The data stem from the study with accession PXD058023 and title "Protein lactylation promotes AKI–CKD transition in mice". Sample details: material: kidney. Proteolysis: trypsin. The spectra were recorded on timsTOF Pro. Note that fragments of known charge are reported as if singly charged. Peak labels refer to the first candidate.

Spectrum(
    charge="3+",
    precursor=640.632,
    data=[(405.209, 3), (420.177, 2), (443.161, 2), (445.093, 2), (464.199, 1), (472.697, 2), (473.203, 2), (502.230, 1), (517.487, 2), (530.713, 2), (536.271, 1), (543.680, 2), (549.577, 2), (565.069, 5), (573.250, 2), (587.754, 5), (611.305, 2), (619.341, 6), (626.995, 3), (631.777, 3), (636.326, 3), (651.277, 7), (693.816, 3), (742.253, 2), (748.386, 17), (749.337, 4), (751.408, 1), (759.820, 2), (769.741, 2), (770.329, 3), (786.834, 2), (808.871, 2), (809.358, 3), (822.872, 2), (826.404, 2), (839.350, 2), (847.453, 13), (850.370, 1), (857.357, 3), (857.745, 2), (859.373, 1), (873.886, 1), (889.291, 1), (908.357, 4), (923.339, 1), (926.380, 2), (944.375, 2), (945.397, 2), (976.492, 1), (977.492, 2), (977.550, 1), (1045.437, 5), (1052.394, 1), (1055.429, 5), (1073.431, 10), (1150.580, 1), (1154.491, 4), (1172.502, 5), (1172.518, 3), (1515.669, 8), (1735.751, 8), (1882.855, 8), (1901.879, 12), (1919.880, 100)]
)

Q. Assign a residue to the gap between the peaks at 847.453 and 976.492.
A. The gap comes to 129.039. The residue that fits is glutamate (E), residue mass 129.043.

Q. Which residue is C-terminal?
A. Arginine (R)

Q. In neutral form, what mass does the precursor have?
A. It is 1918.874 Da, since (m/z − 1.00728) × 3 gives that value.

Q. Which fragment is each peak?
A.
405.209 y3
420.177 b9-H2O++
472.697 b10++
473.203 b10++ isotope
619.341 y4
651.277 b13++
748.386 y5
749.337 b14-H2O++
770.329 b8
822.872 b15++
839.350 b9-H2O
847.453 y6
857.357 b9
859.373 y15-H2O++
926.380 b10-H2O
944.375 b10
976.492 y7
1045.437 a11
1055.429 b11-H2O
1073.431 b11
1150.580 y9
1154.491 b12-H2O
1172.502 b12
1515.669 b14
1735.751 y15
1919.880 prec

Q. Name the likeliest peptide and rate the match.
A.
* ALGSHGSC(cam)SSEVEK(hib)ETR: fairly confident

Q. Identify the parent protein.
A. V-type proton ATPase subunit G 1 (Atp6v1g1, Q9CR51), residues 62 to 78.